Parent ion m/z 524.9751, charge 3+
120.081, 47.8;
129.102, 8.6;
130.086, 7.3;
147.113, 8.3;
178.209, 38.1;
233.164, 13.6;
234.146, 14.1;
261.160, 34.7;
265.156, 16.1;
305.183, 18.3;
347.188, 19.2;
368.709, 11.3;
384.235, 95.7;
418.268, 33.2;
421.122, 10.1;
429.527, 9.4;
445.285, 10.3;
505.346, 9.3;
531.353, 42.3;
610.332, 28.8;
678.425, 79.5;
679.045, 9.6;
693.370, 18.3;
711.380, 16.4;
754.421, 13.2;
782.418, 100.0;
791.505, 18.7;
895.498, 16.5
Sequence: RLNPETALFIIASK
Conf.: almost certain
PTMs: none; Molecular formula: C72H121N19O20; Calculated monoisotopic mass: 1571.9035 Da; Mass error: -0.0 ppm; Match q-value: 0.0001; Observed mass: 1571.903 Da; Order not shown by the fragments: R1-N3, P4-E5
Labelled peaks:
120.081, 47.8 [immonium F];
129.102, 8.6 [y(1)-H2O];
130.086, 7.3 [y(1)-NH3];
147.113, 8.3 [y(1)];
178.209, 38.1 [unassigned];
233.164, 13.6 [int(LF-CO)];
234.146, 14.1 [y(2)];
261.160, 34.7 [int(LF)];
265.156, 16.1 [unassigned];
305.183, 18.3 [y(3)];
347.188, 19.2 [b(6)-H2O++];
368.709, 11.3 [unassigned];
384.235, 95.7 [b(3)];
418.268, 33.2 [y(4)];
421.122, 10.1 [unassigned];
429.527, 9.4 [unassigned];
445.285, 10.3 [int(ALFI)];
505.346, 9.3 [unassigned];
531.353, 42.3 [y(5)];
610.332, 28.8 [b(5)];
678.425, 79.5 [y(6)];
679.045, 9.6 [unassigned];
693.370, 18.3 [b(6)-H2O];
711.380, 16.4 [b(6)];
754.421, 13.2 [a(7)];
782.418, 100.0 [b(7)];
791.505, 18.7 [y(7)];
895.498, 16.5 [b(8)]

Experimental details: Organisms in this study: Spodoptera frugiperda and Trichoplusia ni. Sample conditions: strain: High Five; material: cells; extract: tryptic peptides, high pH reversed-phase prefractionated; method: MaxQuant Andromeda peak list, HCD FTMS. The enzyme used for digestion was trypsin. Fragments with a clear isotope pattern were recalculated as singly charged ions.